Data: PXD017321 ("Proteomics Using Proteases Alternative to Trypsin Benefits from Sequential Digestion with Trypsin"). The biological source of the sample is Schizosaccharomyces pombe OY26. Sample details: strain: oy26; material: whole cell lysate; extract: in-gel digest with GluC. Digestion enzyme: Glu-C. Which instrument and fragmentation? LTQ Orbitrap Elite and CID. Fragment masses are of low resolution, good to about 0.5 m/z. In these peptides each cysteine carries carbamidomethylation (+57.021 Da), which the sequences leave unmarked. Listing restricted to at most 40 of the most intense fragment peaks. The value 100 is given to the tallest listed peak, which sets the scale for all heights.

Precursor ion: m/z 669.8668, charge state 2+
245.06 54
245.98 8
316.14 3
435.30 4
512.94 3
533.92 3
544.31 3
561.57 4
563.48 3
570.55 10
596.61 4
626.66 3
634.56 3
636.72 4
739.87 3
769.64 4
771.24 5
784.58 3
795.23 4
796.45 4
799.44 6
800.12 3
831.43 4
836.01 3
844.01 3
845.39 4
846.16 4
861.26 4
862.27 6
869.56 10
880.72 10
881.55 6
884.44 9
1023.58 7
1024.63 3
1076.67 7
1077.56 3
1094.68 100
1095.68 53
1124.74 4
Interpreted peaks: 245.06 [y_2 +PE], 570.55 [y_5 +DPI], 1023.58 [y_9], 1124.74 [y_10 +T], 316.14 [b_3 +TLT], 769.64 [b_7], 884.44 [b_8 +D], 1094.68 [b_10 +PI], 1076.67 [b_10-18], 1024.63 [y_9 iso1], 1095.68 [b_10 iso1]
Proposed peptide: TLTPRTVDPIPE - high, 99%
Calculated mass: 1337.7191 Da
Precursor mass error: -0.0 ppm
Bond coverage: 5 of 11
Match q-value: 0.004
Organism: Schizosaccharomyces pombe
Cleavage: one end was not made by the enzyme
Order taken from the database: T1-L2, P4-V7, P9-I10, P11-E12